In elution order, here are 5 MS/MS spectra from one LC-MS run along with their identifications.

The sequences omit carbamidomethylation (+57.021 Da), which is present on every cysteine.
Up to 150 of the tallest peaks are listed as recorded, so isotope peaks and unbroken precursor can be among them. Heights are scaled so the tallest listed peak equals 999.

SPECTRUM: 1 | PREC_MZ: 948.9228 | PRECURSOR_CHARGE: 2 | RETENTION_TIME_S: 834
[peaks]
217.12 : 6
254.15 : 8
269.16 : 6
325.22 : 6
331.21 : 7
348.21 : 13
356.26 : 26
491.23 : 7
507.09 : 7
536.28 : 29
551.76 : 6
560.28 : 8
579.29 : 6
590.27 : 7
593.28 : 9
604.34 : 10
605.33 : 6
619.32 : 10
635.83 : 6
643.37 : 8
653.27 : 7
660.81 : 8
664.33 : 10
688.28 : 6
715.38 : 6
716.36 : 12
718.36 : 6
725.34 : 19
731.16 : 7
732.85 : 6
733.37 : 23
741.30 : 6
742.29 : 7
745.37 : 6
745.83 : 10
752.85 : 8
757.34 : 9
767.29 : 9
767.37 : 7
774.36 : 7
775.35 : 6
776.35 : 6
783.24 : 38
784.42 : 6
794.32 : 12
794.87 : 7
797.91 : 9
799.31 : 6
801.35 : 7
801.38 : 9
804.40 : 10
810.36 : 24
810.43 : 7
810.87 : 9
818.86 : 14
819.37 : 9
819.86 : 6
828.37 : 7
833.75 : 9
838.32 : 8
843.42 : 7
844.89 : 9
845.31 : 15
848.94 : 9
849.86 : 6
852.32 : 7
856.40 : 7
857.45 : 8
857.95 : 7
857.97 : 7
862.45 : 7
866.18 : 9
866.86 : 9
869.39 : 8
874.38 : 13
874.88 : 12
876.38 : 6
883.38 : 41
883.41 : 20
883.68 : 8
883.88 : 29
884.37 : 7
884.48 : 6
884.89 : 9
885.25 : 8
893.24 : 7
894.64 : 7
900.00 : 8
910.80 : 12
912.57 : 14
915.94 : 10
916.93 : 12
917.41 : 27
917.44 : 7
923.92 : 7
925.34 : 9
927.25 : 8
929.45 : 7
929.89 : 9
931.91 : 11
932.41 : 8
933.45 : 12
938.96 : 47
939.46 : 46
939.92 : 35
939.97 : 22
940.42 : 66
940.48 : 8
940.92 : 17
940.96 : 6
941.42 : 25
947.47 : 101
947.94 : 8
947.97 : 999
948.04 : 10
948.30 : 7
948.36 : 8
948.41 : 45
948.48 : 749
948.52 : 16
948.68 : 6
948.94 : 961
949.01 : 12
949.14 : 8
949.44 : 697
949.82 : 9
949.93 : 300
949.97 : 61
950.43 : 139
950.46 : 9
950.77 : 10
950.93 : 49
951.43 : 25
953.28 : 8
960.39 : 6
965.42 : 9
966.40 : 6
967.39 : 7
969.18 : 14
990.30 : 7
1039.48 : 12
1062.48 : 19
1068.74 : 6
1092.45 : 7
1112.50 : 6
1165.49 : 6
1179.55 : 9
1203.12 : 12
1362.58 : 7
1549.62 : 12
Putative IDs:
1. LNKM[Oxidation]TEAQEDGQSTSEL | near certain
Share of listed intensity explained: 4%
Marked peaks: y3 at 348.21 | b3 at 356.26 | y5 at 536.28 | b5 at 604.34 | y6 at 664.33 | b6-H2O at 715.38 | b6-NH3 at 716.36 | b6 at 733.37 | a7 at 776.35 | b7 at 804.40 | b8 at 932.41 | p-H2O^2+ at 939.46 | y9 at 965.42 | y9 iso1 at 966.40 | b14 at 1549.62

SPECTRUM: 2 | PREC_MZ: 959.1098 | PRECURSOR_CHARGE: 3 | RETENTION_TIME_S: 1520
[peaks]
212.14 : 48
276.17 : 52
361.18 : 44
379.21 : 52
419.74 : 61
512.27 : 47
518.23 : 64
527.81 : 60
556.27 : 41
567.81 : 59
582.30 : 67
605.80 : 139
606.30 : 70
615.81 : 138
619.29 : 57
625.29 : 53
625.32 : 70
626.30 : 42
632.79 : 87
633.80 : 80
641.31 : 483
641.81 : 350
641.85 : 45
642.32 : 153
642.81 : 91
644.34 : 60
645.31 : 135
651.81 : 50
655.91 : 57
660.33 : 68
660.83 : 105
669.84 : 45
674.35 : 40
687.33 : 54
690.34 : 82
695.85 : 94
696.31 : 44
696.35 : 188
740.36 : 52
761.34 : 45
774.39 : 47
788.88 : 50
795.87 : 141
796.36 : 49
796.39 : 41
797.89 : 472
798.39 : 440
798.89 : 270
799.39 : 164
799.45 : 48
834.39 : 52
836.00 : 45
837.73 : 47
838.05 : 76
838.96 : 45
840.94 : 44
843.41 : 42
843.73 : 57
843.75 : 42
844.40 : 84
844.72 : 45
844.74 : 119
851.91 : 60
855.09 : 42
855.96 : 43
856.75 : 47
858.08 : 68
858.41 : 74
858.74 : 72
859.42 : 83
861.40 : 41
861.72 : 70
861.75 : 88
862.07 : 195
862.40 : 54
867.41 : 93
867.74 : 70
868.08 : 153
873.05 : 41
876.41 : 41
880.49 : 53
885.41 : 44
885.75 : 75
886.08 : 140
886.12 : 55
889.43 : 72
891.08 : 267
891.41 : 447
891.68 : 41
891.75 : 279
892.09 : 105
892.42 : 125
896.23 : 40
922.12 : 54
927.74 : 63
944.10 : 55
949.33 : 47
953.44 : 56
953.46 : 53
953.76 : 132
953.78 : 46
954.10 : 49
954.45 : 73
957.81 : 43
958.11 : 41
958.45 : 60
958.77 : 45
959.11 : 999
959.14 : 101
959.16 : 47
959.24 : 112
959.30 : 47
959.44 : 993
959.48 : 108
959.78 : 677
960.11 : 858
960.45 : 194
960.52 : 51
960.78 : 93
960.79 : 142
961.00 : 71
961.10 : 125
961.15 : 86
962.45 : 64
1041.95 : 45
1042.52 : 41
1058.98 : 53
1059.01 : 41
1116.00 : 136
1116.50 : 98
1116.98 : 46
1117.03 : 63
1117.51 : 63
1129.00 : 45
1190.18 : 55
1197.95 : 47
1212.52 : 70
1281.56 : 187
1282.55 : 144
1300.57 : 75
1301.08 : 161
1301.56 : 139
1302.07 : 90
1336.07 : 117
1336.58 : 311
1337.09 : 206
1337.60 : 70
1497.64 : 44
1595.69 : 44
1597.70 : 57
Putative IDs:
1. GNAYPHWQQQAPPDPAKAGTDPNSAAW | very likely
Share of listed intensity explained: 17%
Marked peaks: y2 at 276.17 | b11^2+ at 641.31 | y6 at 645.31 | b14^2+ at 795.87 | y16^2+ at 797.89 | b15^2+ or y8-NH3 at 844.40 | y8 at 861.40 | b26^3+ at 891.41 | b17^2+ at 944.10 | b8 at 954.45 | b21^2+ at 1116.00 | b11 at 1281.56 | b11 iso1 at 1282.55 | b25^2+ at 1301.08 | b26^2+ at 1336.58 | y15 at 1497.64

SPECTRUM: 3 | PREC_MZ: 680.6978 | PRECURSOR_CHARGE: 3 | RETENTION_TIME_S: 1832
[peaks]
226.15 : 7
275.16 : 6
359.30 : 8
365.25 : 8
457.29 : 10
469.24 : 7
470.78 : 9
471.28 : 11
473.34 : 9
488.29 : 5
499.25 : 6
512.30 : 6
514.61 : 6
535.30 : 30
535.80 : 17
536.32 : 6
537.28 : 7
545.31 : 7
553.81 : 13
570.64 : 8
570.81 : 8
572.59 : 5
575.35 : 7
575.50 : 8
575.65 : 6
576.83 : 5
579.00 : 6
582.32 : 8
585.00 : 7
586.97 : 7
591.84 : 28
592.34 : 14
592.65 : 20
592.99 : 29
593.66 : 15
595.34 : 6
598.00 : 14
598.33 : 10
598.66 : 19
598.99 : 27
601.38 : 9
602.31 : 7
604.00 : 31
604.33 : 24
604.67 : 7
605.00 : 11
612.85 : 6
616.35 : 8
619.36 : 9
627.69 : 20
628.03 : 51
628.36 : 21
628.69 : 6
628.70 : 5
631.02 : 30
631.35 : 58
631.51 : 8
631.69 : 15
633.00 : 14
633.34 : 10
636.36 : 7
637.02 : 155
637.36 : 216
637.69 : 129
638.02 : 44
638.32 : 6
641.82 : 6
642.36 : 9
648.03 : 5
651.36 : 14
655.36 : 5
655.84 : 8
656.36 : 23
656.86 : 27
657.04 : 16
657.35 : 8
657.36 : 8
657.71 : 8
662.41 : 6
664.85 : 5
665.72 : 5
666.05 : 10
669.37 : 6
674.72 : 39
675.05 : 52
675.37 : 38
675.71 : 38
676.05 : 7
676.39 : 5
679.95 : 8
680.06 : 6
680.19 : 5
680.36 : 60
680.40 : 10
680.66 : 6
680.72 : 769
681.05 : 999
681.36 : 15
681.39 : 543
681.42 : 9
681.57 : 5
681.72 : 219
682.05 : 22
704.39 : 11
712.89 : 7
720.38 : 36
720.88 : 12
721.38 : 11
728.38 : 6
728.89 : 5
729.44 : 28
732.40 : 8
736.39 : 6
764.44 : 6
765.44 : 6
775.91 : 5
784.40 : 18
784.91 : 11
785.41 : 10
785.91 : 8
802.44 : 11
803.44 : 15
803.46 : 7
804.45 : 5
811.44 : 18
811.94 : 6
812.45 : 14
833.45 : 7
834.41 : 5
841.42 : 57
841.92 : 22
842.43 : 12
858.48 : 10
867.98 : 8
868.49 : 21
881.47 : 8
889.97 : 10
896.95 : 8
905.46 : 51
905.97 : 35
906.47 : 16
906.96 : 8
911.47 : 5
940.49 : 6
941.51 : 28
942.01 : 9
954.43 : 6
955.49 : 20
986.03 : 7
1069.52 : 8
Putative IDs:
1. ASFIERVHELEQQNKVL | near certain
Share of listed intensity explained: 13%
Marked peaks: y3 at 359.30 | y4 at 473.34 | b9^2+ at 535.30 | b10^2+ at 591.84 | y5 at 601.38 | y15^3+ at 628.36 | b16^3+ at 637.36 | b11^2+ at 656.36 | p-H2O^3+ at 675.05 | b6 at 704.39 | b12^2+ at 720.38 | y6 at 729.44 | b13^2+ at 784.40 | b7 at 803.44 | y13^2+ at 811.44 | y7 at 858.48 | b15^2+ at 905.46 | b8 at 940.49 | y15^2+ at 941.51 | b16^2+ at 955.49 | b9 at 1069.52

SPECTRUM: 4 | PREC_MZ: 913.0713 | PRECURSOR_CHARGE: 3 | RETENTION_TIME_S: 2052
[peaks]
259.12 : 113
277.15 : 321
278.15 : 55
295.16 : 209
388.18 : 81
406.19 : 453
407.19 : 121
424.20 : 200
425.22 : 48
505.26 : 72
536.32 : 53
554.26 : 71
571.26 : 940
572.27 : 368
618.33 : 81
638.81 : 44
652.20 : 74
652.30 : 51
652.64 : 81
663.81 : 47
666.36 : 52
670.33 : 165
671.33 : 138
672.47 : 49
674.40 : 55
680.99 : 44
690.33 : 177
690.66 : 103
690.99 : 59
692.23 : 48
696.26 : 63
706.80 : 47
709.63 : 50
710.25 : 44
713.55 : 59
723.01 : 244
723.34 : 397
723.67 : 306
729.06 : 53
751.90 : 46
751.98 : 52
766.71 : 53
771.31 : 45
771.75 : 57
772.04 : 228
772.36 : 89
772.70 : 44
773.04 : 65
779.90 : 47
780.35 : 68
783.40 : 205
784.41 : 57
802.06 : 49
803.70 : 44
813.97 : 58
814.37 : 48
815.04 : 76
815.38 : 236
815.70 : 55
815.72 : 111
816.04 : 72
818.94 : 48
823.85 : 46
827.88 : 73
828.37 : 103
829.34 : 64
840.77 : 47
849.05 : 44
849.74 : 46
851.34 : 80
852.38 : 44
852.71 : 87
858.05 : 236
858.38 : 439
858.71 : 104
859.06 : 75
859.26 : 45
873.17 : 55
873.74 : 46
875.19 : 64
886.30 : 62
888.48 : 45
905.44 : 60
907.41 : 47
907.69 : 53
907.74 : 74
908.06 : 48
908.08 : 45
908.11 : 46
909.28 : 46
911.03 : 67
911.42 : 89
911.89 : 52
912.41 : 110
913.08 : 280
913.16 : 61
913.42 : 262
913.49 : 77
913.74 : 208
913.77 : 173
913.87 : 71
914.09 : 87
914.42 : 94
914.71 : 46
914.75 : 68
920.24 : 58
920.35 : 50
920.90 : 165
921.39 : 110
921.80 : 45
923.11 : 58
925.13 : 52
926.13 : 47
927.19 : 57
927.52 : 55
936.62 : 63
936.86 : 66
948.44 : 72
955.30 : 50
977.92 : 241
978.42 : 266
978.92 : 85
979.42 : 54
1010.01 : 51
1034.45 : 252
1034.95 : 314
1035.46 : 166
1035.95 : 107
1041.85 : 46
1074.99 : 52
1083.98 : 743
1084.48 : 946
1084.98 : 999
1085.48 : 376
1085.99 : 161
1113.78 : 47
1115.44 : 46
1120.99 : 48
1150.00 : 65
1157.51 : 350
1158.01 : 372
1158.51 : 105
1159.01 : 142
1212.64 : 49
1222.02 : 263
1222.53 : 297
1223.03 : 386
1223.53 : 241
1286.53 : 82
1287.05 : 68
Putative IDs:
1. M[Oxidation]HPQPEDPAKESYQDANLVFEEF | very likely
Share of listed intensity explained: 27%
Marked peaks: y2 at 295.16 | y3 at 424.20 | y3 iso1 at 425.22 | y4 at 571.26 | y4 iso1 at 572.27 | y5 at 670.33 | b19^3+ at 723.34 | b20^3+ at 772.36 | y6 at 783.40 | y6 iso1 at 784.41 | b21^3+ at 815.38 | b7 at 851.34 | b7 iso1 at 852.38 | b16^2+ at 920.90 | b8 at 948.44 | b17^2+ at 977.92 | b18^2+ at 1034.95 | b19^2+ at 1084.48 | b20^2+ at 1158.01 | b21^2+ at 1222.53

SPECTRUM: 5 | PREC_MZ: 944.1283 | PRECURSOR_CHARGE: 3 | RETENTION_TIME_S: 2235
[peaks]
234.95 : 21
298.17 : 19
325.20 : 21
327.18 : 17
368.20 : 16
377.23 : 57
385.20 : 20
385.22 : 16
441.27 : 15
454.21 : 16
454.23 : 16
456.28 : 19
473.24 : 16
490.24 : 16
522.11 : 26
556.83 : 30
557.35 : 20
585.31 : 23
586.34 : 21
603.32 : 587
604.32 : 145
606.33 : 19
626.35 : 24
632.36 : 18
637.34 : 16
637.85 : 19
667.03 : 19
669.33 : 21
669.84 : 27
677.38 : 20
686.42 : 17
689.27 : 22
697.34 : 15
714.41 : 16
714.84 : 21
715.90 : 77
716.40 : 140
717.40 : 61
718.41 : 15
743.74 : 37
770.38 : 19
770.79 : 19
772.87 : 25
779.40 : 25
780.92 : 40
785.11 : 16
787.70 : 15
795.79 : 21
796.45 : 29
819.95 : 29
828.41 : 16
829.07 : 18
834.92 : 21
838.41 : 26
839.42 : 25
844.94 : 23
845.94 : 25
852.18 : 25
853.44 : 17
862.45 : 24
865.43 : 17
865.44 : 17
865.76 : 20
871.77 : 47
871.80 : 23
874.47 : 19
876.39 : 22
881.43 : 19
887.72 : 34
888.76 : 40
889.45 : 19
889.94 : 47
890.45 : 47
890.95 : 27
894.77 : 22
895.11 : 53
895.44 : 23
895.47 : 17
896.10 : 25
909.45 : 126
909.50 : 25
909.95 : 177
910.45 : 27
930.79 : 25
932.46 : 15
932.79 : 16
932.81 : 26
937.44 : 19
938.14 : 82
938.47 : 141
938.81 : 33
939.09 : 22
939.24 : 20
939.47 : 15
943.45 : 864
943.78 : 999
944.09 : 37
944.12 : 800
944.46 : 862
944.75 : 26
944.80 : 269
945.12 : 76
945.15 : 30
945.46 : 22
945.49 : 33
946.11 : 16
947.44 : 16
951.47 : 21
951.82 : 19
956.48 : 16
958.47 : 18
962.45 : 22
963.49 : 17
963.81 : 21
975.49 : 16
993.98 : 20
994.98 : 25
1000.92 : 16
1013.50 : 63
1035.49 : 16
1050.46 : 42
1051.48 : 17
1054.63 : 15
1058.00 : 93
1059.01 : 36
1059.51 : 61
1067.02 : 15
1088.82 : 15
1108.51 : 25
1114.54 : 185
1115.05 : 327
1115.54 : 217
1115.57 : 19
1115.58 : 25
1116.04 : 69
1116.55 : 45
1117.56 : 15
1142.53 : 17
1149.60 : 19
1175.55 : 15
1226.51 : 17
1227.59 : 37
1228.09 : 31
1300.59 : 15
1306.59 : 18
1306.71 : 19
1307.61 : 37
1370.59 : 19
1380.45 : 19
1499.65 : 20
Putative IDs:
1. RDALAKLIDDYGVEEEPAELPEGTSL | very likely
Share of listed intensity explained: 21%
Marked peaks: b3-H2O at 325.20 | y4 at 377.23 | b4 at 456.28 | y6-H2O at 585.31 | y6 at 603.32 | y6 iso1 at 604.32 | b13^2+ at 715.90 | y7 at 716.40 | y7 iso1 at 717.40 | b24^3+ at 871.77 | b16^2+ at 909.45 | p-H2O^3+ at 938.47 | y10 at 1013.50 | b19^2+ at 1058.00 | b20^2+ at 1115.05 | y11 at 1142.53 | y14 at 1499.65

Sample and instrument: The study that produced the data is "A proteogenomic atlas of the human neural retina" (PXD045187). Sample source (organism): Homo sapiens. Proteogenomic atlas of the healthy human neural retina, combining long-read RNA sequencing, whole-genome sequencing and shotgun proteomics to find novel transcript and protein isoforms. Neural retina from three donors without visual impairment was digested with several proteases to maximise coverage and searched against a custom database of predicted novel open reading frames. Sample conditions: material: neural retina; clinical group: healthy (no visual impairment). The peptides result from digestion with chymotrypsin. The peptides were measured on timsTOF Pro 2. The fragment scans are low resolution (about ±0.5 m/z).